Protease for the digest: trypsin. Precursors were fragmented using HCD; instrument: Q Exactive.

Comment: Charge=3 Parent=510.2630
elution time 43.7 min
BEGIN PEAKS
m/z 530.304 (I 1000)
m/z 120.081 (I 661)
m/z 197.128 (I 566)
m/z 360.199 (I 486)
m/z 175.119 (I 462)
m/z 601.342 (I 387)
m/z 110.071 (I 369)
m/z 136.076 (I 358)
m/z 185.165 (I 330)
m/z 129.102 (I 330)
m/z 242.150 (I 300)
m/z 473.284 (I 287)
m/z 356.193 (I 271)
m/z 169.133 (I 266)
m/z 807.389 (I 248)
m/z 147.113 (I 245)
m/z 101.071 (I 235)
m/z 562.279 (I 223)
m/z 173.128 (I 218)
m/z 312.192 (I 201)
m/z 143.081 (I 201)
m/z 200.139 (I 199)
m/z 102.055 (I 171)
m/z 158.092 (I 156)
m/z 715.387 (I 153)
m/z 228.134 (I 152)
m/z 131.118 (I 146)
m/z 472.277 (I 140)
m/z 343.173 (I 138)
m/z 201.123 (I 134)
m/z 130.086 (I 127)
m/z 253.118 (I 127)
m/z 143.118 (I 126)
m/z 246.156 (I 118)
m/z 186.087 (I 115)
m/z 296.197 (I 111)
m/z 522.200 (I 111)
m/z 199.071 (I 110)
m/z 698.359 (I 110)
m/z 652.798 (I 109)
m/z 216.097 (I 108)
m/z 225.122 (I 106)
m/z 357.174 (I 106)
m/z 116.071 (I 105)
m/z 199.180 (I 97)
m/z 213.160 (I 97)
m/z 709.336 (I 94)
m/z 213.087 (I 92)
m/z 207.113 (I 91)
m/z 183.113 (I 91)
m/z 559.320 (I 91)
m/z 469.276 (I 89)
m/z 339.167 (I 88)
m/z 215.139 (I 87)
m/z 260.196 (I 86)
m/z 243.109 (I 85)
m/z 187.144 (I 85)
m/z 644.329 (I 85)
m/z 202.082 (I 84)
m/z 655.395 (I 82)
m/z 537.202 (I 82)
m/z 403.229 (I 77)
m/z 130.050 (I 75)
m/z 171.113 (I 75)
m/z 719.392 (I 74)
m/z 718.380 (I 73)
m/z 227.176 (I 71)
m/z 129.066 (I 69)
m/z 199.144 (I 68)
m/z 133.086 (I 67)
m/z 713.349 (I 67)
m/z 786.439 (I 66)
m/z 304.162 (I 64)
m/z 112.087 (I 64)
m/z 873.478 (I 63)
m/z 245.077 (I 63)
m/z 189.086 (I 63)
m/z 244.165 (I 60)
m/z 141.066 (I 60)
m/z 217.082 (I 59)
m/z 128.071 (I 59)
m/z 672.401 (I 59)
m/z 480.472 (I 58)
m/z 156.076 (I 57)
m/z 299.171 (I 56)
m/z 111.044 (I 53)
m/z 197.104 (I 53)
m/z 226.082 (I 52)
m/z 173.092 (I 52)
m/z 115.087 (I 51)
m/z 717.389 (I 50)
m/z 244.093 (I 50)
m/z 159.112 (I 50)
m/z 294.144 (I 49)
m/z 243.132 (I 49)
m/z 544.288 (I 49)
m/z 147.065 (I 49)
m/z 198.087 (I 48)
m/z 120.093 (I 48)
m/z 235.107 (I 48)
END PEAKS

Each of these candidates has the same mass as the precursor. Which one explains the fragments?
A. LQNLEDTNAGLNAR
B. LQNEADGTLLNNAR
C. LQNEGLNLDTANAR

LQNLEDTNAGLNAR, labeled A. Matches (b and y ions) = 11 for A, 6 for B and 6 for C.

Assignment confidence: firm
Explained peaks: Q immonium = 101.071, E immonium = 102.055, R-NH3 immonium = 112.087, y1-NH3 = 158.092, y1 = 175.119, b2-NH3 = 225.122, b2 = 242.150, internal NAG = 243.109, y2 = 246.156, internal LNA = 299.171, b3-NH3 = 339.167, y3-NH3 = 343.173, b3 = 356.193, internal NLE = 357.174, y3 = 360.199, b4 = 469.276, y4 = 473.284, y5 = 530.304, y6 = 601.342, y7-NH3 = 698.359, b6 = 713.349, y7 = 715.387